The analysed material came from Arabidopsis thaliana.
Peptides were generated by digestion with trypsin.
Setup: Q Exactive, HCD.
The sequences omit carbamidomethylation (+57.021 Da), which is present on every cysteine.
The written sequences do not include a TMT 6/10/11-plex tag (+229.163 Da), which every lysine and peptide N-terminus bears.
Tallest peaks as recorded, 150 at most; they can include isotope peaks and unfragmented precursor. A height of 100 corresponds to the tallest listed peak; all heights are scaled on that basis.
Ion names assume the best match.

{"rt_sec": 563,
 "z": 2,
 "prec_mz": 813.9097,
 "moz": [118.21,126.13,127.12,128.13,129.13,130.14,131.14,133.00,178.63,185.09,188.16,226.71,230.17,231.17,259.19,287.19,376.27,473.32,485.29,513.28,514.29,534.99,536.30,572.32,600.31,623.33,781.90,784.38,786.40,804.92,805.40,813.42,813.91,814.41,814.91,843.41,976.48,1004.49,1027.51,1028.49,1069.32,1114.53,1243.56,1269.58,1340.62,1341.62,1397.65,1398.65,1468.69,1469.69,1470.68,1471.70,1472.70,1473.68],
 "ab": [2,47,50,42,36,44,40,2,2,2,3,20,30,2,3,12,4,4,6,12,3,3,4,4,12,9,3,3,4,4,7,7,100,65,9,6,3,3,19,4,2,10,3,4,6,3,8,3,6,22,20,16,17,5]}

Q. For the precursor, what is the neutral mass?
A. In daltons, 1625.805, from (m/z − 1.00728) × 2.

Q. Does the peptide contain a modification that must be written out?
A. Yes. Reportable: deamidation on Q3.

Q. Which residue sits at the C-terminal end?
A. It is lysine (K).

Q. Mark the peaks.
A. y1 +K (376.27); y2 +C (536.30); y3 +S (623.33); y4 +Y (786.40); y5 +G (843.41); y7 +PS (1027.51); y8 +S (1114.53); y9 +Q(deam) (1243.56); y10 +P (1340.62); b1 +G (287.19); b3 +PQ(deam) (513.28); b4 +S (600.31); b6 +PS (784.38); b8 +GY (1004.49); a1 (259.19); a3 (485.29); a4 (572.32); a8 (976.48); precursor-H2O²⁺ (804.92); precursor-NH3²⁺ (805.40); precursor²⁺ (813.91); internal-SP (185.09); intact tag (230.17); tag reporter (126.13); tag reporter (127.12); tag reporter (128.13); tag reporter (129.13); tag reporter (130.14); tag reporter (131.14); intact tag isotope (231.17); b3 isotope (514.29); precursor²⁺ isotope (814.41); precursor²⁺ 2nd isotope (814.91); y10 isotope (1341.62)

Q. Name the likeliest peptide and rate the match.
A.
1. GPQ(deam)SPSGYSCK [98%]